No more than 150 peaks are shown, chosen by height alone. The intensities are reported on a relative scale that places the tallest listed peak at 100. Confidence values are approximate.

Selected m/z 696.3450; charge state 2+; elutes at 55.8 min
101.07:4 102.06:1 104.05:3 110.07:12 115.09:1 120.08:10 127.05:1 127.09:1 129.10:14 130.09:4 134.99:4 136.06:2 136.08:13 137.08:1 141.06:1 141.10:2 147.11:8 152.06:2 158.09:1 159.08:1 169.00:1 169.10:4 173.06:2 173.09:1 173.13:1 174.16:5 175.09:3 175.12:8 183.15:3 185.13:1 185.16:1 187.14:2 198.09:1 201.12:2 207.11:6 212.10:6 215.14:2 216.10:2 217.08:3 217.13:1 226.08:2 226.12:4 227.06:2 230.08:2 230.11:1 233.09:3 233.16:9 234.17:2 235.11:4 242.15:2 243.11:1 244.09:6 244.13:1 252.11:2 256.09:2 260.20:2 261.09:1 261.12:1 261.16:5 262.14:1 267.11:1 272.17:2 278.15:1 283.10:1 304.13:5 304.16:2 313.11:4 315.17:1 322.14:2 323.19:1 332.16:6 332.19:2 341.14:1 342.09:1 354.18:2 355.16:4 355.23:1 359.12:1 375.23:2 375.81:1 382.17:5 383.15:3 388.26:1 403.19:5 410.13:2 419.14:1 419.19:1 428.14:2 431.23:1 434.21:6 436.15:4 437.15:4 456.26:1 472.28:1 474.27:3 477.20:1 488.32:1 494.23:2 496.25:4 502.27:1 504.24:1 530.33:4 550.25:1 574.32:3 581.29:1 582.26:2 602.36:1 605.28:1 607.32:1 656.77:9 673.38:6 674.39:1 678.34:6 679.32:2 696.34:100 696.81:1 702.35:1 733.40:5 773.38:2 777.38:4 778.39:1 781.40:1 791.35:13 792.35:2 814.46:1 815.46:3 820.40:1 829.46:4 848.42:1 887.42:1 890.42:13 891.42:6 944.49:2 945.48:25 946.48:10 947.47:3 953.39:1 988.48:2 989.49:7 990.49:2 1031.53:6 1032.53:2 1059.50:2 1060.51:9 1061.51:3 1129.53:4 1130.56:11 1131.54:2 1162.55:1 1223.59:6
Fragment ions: immonium E = 102.06, immonium Y = 136.08, immonium Y iso1 = 137.08, a2 = 141.10, y1-NH3 = 158.09, b2 = 169.10, y1 = 175.12, y2 = 304.16, b3 = 332.16, b4 = 403.19, int. PYAV = 431.23, a5 = 474.27, b5 = 502.27, y5 = 605.28, precursor²⁺ = 696.34, y7 = 791.35, y7 iso1 = 792.35, y8 = 890.42, y8 iso1 = 891.42, y9 = 989.49, y9 iso1 = 990.49, y10 = 1060.51, y10 iso1 = 1061.51, y11 = 1223.59
Call: APYAVVGEATEER [99%]
Mass error: +1.9 ppm; Share of listed intensity explained: 36%; Bonds covered: 8 of 12; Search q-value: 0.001; Source protein: Phosphoribosylformylglycinamidine synthase (purL, Q9KTN2); Position in protein: 572-584; Taxon: Vibrio cholerae; Neutral mass: 1390.675 Da; Residues the ladder does not order: A1-P2, G7-E8, A9-E11

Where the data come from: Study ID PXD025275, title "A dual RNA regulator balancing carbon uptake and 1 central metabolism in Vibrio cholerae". The material is from Vibrio cholerae O1 biovar El Tor str. N16961. Recorded for this sample: material: cell lysate immunoprecipitate; genotype: wild type with empty vector control; treatment: anti-FLAG pull-down; medium: LB; time: mid-log phase. Enzymatic digestion was performed using trypsin. Fragmentation: HCD; instrument: Q Exactive Plus.